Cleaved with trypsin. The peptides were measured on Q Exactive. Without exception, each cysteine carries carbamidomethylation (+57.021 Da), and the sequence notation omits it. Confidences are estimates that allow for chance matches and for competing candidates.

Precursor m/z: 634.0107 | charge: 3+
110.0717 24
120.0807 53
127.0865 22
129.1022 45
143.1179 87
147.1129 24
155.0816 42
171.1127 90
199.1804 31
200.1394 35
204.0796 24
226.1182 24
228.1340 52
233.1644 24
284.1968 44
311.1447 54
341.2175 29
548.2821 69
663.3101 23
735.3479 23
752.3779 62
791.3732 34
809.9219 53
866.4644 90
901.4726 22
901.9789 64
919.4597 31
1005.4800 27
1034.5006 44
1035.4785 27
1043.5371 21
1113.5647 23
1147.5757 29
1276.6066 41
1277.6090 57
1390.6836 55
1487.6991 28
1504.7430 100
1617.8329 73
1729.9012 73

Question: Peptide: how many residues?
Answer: Length: 17 residues.

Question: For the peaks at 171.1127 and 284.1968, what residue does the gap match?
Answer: The difference is 113.0841, which corresponds to leucine or isoleucine (L/I), residue mass 113.0841.

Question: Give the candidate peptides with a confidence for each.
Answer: VALLNIELDKANAEMQK
Posterior probability: 99%
Not ruled out: -

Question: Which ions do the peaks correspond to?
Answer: y1-H2O (129.1022), a2 (143.1179), y1 (147.1129), b2 (171.1127), b3 (284.1968), internal-LLN (341.2175), y13 2+ (752.3779), y7 (791.3732), y8 (919.4597), y9 (1034.5006), y10 (1147.5757), y11 (1276.6066), y11 isotope (1277.6090), y15 (1729.9012)